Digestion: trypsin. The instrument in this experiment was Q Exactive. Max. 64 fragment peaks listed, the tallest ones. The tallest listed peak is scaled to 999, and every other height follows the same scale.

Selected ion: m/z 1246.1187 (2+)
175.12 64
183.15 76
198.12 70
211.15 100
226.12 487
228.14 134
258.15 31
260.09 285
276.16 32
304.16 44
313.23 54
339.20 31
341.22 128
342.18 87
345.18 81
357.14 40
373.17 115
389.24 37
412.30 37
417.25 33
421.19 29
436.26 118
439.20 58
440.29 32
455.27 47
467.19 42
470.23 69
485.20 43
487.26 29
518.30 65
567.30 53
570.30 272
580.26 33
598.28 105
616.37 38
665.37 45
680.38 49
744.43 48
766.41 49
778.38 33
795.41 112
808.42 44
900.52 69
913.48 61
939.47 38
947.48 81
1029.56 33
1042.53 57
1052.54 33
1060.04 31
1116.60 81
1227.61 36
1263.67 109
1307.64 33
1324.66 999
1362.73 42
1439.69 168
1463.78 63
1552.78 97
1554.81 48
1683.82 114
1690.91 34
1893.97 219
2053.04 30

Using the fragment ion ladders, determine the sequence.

Given a precursor m/z of 1246.1187 and a charge of 2+, the neutral mass equals 2490.223 Da.

y series (read from the C-terminus; start 19.018, water plus a proton):
y1 175.12: +156.10 = R
y2 304.16: +129.04 = E
y3 417.25: +113.09 = L/I
y4 518.30: +101.05 = T
y5 665.37: +147.07 = F
y6 766.41: +101.04 = T
y7 913.48: +147.07 = F
y8 1042.53: +129.05 = E
y10 1227.61: +185.08 = possibly A + N, or G + Q
y11 1324.66: +97.05 = P
y12 1439.69: +115.03 = D
y13 1552.78: +113.09 = L/I
y14 1683.82: +131.04 = M
y16 1893.97: +210.15 = possibly L/I + P
MH+ - last y ion: 597.26 = a gap of unknown composition

Here is the b series, read from the N-terminus and starting from a proton (1.007):
b ion 260.09: +259.08 = possibly C(+57.02) + V, or M + Q
b ion 373.17: +113.08 = L/I
b ion 470.23: +97.06 = P
b ion 598.28: +128.05 = Q
b ion 808.42: +210.14 = possibly L/I + P
b ion 939.47: +131.05 = M
b ion 1052.54: +113.07 = L/I

The steps fix [gap 259.08]LPQ[gap 210.14]MLDP[gap 185.08]EFTFTLER, where a mass stands for residues that they leave open. I and L are not distinguished.

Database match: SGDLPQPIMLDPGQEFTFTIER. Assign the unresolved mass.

259.08 = SGD (calculated 259.080)
210.14 = PI (calculated 210.137)
185.08 = GQ (calculated 185.080)
The peptide's calculated mass is 2490.210 Da.

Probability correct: 99%
Ions assigned: 175.12 = y_1, 183.15 = int LP-CO, 198.12 = int PQ-CO, 211.15 = int LP, 226.12 = int PQ, 260.09 = b_3, 304.16 = y_2, 339.20 = int LPQ, 342.18 = int PIM, 345.18 = a_4, 373.17 = b_4, 417.25 = y_3, 436.26 = int LPQP, 455.27 = int PIML, 470.23 = b_5, 518.30 = y_4, 567.30 = int PQPIM, 570.30 = int PIMLD, 598.28 = b_6, 665.37 = y_5, 680.38 = int PQPIML, 766.41 = y_6, 808.42 = b_8, 913.48 = y_7, 939.47 = b_9, 947.48 = y_16^2, 1042.53 = y_8, 1052.54 = b_10, 1060.04 = y_18^2, 1227.61 = y_10, 1307.64 = y_11-NH3, 1324.66 = y_11, 1439.69 = y_12, 1552.78 = y_13, 1683.82 = y_14, 1893.97 = y_16